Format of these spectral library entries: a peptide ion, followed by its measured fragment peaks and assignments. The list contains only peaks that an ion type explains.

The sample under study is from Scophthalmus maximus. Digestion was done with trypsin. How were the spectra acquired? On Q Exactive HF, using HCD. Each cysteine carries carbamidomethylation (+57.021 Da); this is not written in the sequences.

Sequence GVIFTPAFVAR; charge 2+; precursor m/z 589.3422
120.08	24	immonium F
129.10	26	a2
157.10	14	b2
175.12	16	y1
270.18	28	b3
330.70	12	y6 2+
362.21	3	int(IFT)
372.22	8	y7-H2O 2+
381.22	5	y7 2+
445.75	7	y8-H2O 2+
492.29	5	y4
502.29	8	y9-H2O 2+
563.33	6	y5
580.33	6	p-H2O 2+
660.38	100	y6
761.43	58	y7
890.49	9	y8-H2O
908.50	69	y8
1021.58	14	y9
Chance of being right: 0.99

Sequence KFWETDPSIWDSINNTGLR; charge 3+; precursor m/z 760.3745
120.08	7	immonium F
159.09	100	immonium W
173.13	12	int(SI-CO)
175.12	15	y1
201.12	6	int(SI)
276.17	4	b2
302.11	18	int(WD)
345.22	12	y3
371.14	8	int(WDS-H2O)
389.14	8	int(WDS)
446.27	11	y4
462.25	5	b3
487.22	4	b8-H2O 2+
496.24	4	b8 2+
560.31	21	y5
579.29	4	y10-H2O 2+
579.78	10	y10-NH3 2+
588.29	6	y10 2+
591.29	6	b4
599.28	6	int(PSIWD)
645.82	4	b10 2+
656.35	4	y6-H2O
657.33	12	y6-NH3
674.36	98	y6
692.34	5	b5
703.32	4	b11 2+
787.44	27	y7
807.37	38	b6
857.45	6	y8-NH3
874.47	68	y8
904.42	4	b7
971.49	10	y9-H2O
972.48	13	y9-NH3
973.44	43	b8-H2O
989.50	77	y9
991.46	46	b8
1076.54	7	a9
1086.52	16	b9-H2O
1104.54	76	b9
1157.58	9	y10-H2O
1158.56	10	y10-NH3
1175.58	54	y10
1290.62	4	b10
1291.61	4	b10 M+1
1405.65	4	b11
1474.67	8	b12-H2O
1475.65	7	b12-NH3
1492.68	5	b12
Chance of being right: 0.99